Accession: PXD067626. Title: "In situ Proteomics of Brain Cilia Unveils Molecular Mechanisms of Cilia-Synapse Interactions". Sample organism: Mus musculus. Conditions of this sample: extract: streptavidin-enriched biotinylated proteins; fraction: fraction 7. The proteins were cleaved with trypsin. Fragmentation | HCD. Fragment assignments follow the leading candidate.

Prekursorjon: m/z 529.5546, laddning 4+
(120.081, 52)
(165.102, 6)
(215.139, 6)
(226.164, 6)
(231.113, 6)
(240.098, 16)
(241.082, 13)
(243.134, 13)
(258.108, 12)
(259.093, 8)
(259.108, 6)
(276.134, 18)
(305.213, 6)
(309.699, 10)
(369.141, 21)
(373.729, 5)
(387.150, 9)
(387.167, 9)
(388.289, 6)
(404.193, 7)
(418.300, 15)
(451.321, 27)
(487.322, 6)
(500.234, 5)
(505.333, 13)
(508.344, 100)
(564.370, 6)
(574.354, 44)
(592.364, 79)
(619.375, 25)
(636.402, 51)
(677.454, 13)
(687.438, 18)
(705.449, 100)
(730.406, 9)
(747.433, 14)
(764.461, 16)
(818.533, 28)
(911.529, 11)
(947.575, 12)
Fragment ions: y1 +K(tmtpro) = 451.32; y1++ = 226.16; y2 +G = 508.34; y3 +Q = 636.40; y4 +Q = 764.46; y5 +F = 911.53; b1 +(tmtpro)-I = 418.30; b2 +S = 505.33; b3 +S = 592.36; b4 +L = 705.45; b5 +L = 818.53; b6 +E = 947.58; y3-NH3 = 619.38; y4-NH3 = 747.43; b2-H2O = 487.32; b3-H2O = 574.35; b4-H2O = 687.44; a3 = 564.37; a4 = 677.45; internal-LE-CO = 215.14; internal-EQ-H2O = 240.10; internal-EE-H2O = 241.08; internal-LE = 243.13; internal-EQ = 258.11; internal-EE = 259.09; internal-QF = 276.13; internal-EEQ-H2O = 369.14; internal-EEQ = 387.15; internal-QFQ = 404.19; internal-LEEQ = 500.23; imm. F = 120.08; cleaved tag = 305.21
Ranked matches: {"(tmtpro)-ISSLLEEQFQQGK(tmtpro)": "confident, 99%"}
Elemental formula: C82[13C]14H157N19[15N]4O29
Monoisotopic mass: 2114.1869 Da
Cleavages seen: 11 of 12
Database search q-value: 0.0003
From protein: Small ribosomal subunit protein eS8 (Rps8, P62242)
Position in protein: 158-170